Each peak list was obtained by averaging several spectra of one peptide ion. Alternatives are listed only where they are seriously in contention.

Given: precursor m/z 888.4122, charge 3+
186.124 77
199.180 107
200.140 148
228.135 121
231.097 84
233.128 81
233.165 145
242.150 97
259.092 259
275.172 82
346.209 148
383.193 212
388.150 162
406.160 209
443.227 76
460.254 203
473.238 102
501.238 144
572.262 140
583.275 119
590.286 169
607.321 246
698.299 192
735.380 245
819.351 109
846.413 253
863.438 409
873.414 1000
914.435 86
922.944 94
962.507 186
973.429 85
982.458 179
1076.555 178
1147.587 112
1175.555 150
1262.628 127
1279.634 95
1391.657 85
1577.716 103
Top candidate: EEFLADNPGIDAEN[+0.9840]ANVQQFNAQK
ID confidence: leaning
Also possible: EEFLADNPGIDAEDANVQQFNAQK [doubtful]
What each peak is, taking the likeliest candidate:
275.172 → y2
346.209 → y3
460.254 → y4
607.321 → y5
735.380 → y6
863.438 → y7
962.507 → y8
1076.555 → y9
1147.587 → y10
1391.657 → y12
1577.716 → y14
922.944 → y17(2+)
259.092 → b2
406.160 → b3
590.286 → b5
819.351 → b7
973.429 → b9
443.227 → y4-NH3
846.413 → y7-NH3
914.435 → y17-NH3(2+)
388.150 → b3-H2O
501.238 → b4-H2O
231.097 → a2
200.140 → int VQ-CO
228.135 → int VQ
383.193 → int PGID
583.275 → int PGIDAE

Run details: The sample comes from Escherichia coli. The data were collected using HCD fragmentation.